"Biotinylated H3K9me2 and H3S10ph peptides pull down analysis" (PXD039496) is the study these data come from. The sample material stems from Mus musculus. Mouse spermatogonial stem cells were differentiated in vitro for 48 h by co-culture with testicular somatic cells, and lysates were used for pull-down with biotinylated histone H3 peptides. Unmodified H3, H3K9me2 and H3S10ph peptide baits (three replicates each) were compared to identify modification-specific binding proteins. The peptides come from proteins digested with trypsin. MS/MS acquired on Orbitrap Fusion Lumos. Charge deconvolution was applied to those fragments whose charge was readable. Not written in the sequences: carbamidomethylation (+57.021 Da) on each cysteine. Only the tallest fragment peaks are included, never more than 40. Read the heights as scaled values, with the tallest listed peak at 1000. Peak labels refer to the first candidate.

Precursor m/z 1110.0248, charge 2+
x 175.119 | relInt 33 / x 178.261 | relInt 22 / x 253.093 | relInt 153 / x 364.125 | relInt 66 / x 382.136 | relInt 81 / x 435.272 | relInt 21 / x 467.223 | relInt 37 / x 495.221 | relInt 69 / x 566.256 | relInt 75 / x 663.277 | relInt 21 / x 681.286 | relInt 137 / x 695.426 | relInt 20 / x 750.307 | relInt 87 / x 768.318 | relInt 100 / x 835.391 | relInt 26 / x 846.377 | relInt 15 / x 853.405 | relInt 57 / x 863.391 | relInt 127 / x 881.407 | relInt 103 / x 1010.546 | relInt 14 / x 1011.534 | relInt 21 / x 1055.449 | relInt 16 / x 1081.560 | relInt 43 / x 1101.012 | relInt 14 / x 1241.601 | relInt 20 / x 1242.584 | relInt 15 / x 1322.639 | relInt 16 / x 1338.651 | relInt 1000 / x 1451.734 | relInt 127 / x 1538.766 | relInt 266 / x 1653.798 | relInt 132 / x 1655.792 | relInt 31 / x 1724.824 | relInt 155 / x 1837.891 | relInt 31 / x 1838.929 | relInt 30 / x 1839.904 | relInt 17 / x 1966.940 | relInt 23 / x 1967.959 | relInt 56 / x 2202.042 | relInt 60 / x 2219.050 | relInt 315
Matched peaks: 1338.65: y11; 2219.05: precursor; 1538.77: y13; 1724.82: y15; 253.09: b2; 681.29: b6; 1653.80: y14; 1451.73: y12; 863.39: b8-H2O; 881.41: b8; 768.32: b7; 750.31: b7-H2O; 382.14: b3; 566.26: b5; 495.22: b4; 364.13: b3-H2O; 853.41: a8; 1081.56: y9; 467.22: a4; 175.12: y1; 1966.94: y17; 663.28: b6-H2O; 435.27: y3; 695.43: y5; 1241.60: y10; 1101.01: precursor-H2O^2+
Best hit: HDELADSLPCAEGEFIFLR [99%]
Modifications: only the fixed ones; Cleavages seen: 12 of 18